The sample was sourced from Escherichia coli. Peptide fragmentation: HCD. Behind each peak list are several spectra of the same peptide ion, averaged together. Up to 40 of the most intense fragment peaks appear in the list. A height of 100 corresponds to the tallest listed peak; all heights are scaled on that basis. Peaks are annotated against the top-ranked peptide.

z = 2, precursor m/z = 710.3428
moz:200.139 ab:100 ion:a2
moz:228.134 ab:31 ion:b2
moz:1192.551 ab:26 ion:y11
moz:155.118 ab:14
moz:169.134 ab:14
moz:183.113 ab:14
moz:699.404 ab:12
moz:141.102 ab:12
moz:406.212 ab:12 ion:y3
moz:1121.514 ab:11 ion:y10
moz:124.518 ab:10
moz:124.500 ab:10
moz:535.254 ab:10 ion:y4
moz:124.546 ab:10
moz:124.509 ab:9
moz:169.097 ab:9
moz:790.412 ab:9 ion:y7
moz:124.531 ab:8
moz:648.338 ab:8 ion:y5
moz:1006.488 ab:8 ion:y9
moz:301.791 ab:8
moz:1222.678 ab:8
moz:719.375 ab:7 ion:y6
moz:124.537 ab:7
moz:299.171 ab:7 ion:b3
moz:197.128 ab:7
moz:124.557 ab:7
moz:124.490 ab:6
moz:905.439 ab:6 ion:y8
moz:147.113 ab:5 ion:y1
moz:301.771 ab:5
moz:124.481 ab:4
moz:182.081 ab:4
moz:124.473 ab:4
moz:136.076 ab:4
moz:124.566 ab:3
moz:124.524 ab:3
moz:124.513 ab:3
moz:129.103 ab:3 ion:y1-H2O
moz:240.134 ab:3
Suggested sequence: NIADTDAALEC(cam)VK - 99%
Formula: C58H98N16O23S
Bonds covered: 10 of 12
Protein: Bifunctional purine biosynthesis protein PurH (purH, P15639)
Stretches of unproven order: N1-I2, C11-V12